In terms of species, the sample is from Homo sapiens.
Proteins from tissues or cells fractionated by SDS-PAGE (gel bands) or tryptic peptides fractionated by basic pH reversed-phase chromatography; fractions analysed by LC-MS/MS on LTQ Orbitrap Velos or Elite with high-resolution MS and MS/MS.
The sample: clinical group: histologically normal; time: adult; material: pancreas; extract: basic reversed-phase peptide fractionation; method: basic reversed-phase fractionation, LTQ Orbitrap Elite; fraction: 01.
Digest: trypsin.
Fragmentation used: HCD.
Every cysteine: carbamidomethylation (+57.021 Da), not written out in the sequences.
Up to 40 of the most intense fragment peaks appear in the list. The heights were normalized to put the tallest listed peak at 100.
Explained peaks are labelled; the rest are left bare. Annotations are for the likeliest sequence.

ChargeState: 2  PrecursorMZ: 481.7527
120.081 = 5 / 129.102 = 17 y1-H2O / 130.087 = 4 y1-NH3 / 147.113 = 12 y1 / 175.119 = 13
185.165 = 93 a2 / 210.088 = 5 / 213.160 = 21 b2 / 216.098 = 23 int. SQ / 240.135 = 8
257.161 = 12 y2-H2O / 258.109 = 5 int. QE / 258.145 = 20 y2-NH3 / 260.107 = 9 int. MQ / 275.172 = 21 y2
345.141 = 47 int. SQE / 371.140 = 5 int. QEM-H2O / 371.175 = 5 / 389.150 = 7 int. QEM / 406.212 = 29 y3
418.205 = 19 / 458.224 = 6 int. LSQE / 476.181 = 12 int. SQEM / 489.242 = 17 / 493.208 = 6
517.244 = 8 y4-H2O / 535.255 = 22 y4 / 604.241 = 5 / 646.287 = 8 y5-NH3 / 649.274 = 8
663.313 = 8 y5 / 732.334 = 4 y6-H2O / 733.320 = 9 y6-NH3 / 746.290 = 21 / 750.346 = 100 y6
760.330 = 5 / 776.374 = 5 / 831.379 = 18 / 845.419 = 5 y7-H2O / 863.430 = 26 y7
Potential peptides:
1) VLSQEMQK, 99%
PTMs: none | Monoisotopic mass: 961.4903 Da | Error: +0.6 ppm | Intensity explained: 79% | Bond coverage: 7 of 7 | From protein: N-alpha-acetyltransferase 16, NatA auxiliary subunit (NAA16, Q6N069) | Observed mass: 961.491 Da | Order not fixed by the main ion series: none